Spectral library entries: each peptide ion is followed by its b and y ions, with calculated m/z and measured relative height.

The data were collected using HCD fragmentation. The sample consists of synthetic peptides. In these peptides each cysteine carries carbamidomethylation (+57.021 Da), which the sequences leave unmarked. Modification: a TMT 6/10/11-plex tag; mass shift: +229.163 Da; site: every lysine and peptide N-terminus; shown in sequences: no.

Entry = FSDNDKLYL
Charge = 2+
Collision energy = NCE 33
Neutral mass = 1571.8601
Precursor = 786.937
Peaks
295.165,2 <y2+>
377.239,33 <b1+>
464.271,11 <b2+>
579.298,65 <b3+>
583.316,56 <b6++>
639.858,97 <b7++>
693.341,7 <b4+>
721.390,100 <b8++>
765.507,75 <y4+>
808.367,89 <b5+>
880.534,6 <y5+>
994.577,33 <y6+>
1109.604,6 <y7+>
1196.636,21 <y8+>
END

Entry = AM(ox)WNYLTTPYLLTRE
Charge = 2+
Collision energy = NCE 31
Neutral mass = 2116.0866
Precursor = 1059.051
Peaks
301.207,100 <b1+>
405.209,14 <y3+>
448.243,57 <b2+>
518.293,29 <y4+>
634.322,29 <b3+>
748.365,29 <b4+>
891.493,71 <y7+>
911.428,29 <b5+>
985.524,29 <b14++>
992.541,43 <y8+>
1024.512,29 <b6+>
1093.589,43 <y9+>
1206.673,29 <y10+>
1226.608,14 <b8+>
1369.736,14 <y11+>
END

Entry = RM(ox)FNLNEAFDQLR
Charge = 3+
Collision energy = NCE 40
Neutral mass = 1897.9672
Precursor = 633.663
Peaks
175.119,88 <y1+>
193.639,18 <b1++>
267.157,3 <b2++>
288.203,10 <y2+>
386.271,8 <b1+>
397.713,7 <b4++>
416.262,100 <y3+>
511.276,4 <b6++>
531.289,30 <y4+>
533.307,3 <b2+>
575.797,9 <b7++>
611.316,6 <b8++>
678.357,48 <y5+>
680.375,7 <b3+>
742.364,7 <b10++>
749.394,54 <y6+>
878.437,34 <y7+>
992.480,31 <y8+>
1105.564,8 <y9+>
1219.607,4 <y10+>
1366.675,6 <y11+>
END

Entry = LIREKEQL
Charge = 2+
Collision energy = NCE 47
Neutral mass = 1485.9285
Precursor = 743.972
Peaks
132.102,3 <y1+>
343.254,100 <b1+>
371.245,1 <b4++>
456.338,37 <b2+>
516.306,2 <y6++>
549.874,3 <b5++>
612.439,14 <b3+>
614.395,6 <b6++>
678.424,2 <b7++>
741.482,19 <b4+>
746.461,8 <y4+>
875.504,4 <y5+>
1031.605,4 <y6+>
1144.689,6 <y7+>
END

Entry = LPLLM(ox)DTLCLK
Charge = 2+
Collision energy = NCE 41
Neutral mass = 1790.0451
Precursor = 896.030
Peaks
343.254,100 <b1+>
376.276,52 <y1+>
440.307,15 <b2+>
489.360,29 <y2+>
553.391,25 <b3+>
649.390,43 <y3+>
666.475,14 <b4+>
762.474,22 <y4+>
863.522,26 <y5+>
928.538,1 <b6+>
978.549,14 <y6+>
1125.585,1 <y7+>
END

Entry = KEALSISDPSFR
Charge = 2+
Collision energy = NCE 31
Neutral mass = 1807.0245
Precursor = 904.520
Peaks
175.119,4 <y1+>
506.272,100 <y4+>
587.428,4 <b1+>
651.887,5 <b8++>
716.471,3 <b2+>
743.930,1 <b10++>
787.508,2 <b3+>
900.592,3 <b4+>
908.447,1 <y8+>
987.624,2 <b5+>
1092.568,2 <y10+>
1100.708,2 <b6+>
1187.740,2 <b7+>
1221.611,2 <y11+>
1302.767,72 <b8+>
1633.920,1 <b11+>
END

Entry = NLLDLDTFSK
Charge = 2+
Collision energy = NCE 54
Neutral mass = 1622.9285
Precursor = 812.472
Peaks
344.213,100 <b1+>
376.276,7 <y1+>
457.297,22 <b2+>
463.308,6 <y2+>
570.381,6 <b3+>
610.376,2 <y3+>
685.408,16 <b4+>
711.424,2 <y4+>
913.519,3 <b6+>
END

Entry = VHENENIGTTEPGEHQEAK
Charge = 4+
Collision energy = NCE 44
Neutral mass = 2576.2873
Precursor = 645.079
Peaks
233.652,42 <b2++>
298.174,39 <b3++>
329.239,81 <b1+>
355.195,88 <b4++>
376.276,40 <y1+>
419.716,52 <b5++>
421.240,22 <y5++>
447.313,59 <y2+>
466.298,100 <b2+>
476.738,33 <b6++>
485.761,2 <y6++>
514.272,6 <y7++>
533.280,2 <b7++>
562.799,45 <y8++>
576.355,68 <y3+>
595.340,38 <b3+>
627.320,1 <y9++>
704.414,58 <y4+>
709.383,21 <b4+>
756.878,2 <y12++>
838.426,13 <b5+>
841.473,23 <y5+>
952.469,22 <b6+>
1027.537,9 <y7+>
1124.590,23 <y8+>
END

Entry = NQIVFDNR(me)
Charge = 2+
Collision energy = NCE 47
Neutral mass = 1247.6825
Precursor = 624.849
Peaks
189.135,40 <y1+>
303.178,100 <y2+>
344.213,40 <b1+>
418.204,3 <y3+>
472.272,72 <b2+>
565.273,3 <y4+>
585.356,26 <b3+>
664.341,3 <y5+>
684.424,8 <b4+>
777.425,1 <y6+>
946.520,2 <b6+>
END

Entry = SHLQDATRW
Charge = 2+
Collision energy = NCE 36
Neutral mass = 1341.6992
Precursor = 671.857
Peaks
205.097,7 <y1+>
317.202,41 <b1+>
348.206,14 <b4++>
361.198,7 <y2+>
405.719,46 <b5++>
441.238,17 <b6++>
454.261,59 <b2+>
462.246,10 <y3+>
533.283,100 <y4+>
567.345,44 <b3+>
569.812,28 <b8++>
648.310,11 <y5+>
695.404,25 <b4+>
776.369,22 <y6+>
810.431,100 <b5+>
881.468,12 <b6+>
889.453,27 <y7+>
982.516,17 <b7+>
1026.512,32 <y8+>
END

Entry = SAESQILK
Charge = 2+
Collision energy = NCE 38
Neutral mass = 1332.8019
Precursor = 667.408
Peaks
317.202,45 <b1+>
376.276,100 <y1+>
388.239,29 <b2+>
489.360,67 <y2+>
517.282,57 <b3+>
602.444,29 <y3+>
604.314,26 <b4+>
730.502,12 <y4+>
732.373,73 <b5+>
817.534,30 <y5+>
845.457,51 <b6+>
946.577,12 <y6+>
958.541,27 <b7+>
1017.614,14 <y7+>
END

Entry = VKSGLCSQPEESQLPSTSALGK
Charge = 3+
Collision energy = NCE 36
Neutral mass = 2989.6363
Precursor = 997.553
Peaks
329.239,3 <b1+>
376.276,8 <y1+>
415.779,1 <b4++>
433.297,28 <y2+>
472.321,2 <b5++>
495.295,5 <y8++>
546.381,17 <y3+>
551.837,2 <y9++>
552.336,8 <b6++>
595.852,9 <b7++>
617.418,11 <y4+>
659.382,3 <y11++>
659.881,41 <b8++>
686.497,4 <b2+>
704.450,14 <y5+>
708.408,1 <b9++>
772.929,18 <b10++>
805.498,10 <y6+>
830.550,3 <b4+>
836.951,2 <y14++>
837.450,24 <b11++>
880.966,18 <b12++>
892.530,11 <y7+>
943.634,6 <b5+>
944.497,1 <y16++>
944.996,22 <b13++>
989.583,100 <y8+>
1001.538,7 <b14++>
1102.667,12 <y9+>
1103.665,11 <b6+>
1190.697,7 <b7+>
1230.725,3 <y10+>
1317.758,7 <y11+>
1318.755,33 <b8+>
1446.800,2 <y12+>
1544.851,2 <b10+>
1672.896,3 <y14+>
1673.893,4 <b11+>
1760.925,1 <b12+>
1888.984,2 <b13+>
END

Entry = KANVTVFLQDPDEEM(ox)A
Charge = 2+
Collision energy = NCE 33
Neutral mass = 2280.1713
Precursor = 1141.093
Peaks
237.090,14 <y2+>
366.133,6 <y3+>
495.176,2 <y4+>
587.428,17 <b1+>
610.202,2 <y5+>
658.465,7 <b2+>
666.426,30 <b8++>
707.255,49 <y6+>
730.456,18 <b9++>
772.508,15 <b3+>
787.969,100 <b10++>
822.282,9 <y7+>
836.495,3 <b11++>
871.577,20 <b4+>
894.009,13 <b12++>
958.530,8 <b13++>
972.624,28 <b5+>
1023.051,14 <b14++>
1071.693,38 <b6+>
1096.569,2 <b15++>
1218.761,35 <b7+>
1331.845,26 <b8+>
1459.904,15 <b9+>
1574.931,31 <b10+>
END

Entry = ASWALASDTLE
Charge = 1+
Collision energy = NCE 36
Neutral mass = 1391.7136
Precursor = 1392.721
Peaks
261.145,1 <y2+>
301.207,27 <b1+>
388.239,51 <b2+>
574.319,59 <b3+>
645.356,100 <b4+>
758.440,47 <b5+>
829.477,19 <b6+>
916.509,5 <b7+>
1031.536,16 <b8+>
1132.584,3 <b9+>
END